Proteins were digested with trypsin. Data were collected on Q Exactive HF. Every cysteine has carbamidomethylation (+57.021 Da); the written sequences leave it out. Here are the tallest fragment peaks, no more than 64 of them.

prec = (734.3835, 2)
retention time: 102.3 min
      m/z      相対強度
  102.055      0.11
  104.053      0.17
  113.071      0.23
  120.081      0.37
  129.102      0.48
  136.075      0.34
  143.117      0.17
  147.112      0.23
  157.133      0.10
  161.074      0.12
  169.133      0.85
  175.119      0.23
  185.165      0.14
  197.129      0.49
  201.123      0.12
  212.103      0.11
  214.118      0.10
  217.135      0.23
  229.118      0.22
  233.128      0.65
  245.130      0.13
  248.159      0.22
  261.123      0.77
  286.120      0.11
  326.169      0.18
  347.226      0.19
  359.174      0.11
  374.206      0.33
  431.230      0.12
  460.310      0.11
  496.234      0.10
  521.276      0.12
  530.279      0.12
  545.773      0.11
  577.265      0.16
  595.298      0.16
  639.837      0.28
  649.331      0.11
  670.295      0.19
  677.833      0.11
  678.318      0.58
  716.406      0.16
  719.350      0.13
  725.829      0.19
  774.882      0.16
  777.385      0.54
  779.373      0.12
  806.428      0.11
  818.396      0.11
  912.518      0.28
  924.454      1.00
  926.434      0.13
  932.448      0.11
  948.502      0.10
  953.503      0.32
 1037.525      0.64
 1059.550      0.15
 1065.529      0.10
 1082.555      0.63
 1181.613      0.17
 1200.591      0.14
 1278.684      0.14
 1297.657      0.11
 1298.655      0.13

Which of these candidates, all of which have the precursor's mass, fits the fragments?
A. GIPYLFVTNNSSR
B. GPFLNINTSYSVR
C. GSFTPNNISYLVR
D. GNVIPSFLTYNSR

The answer is A.

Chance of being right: 99%
Peak assignments:
  175.119 y1 +R
  577.265 y5
  678.318 y6 +T
  777.385 y7 +V
  924.454 y8 +F
  1037.525 y9 +L
  1200.591 y10 +Y
  1297.657 y11 +P
  649.331 y11(2+)
  431.230 b4
  143.117 a2
  374.206 int IPY
  521.276 int PYLF
  120.081 F immonium
  136.075 Y immonium
  1298.655 y11 13C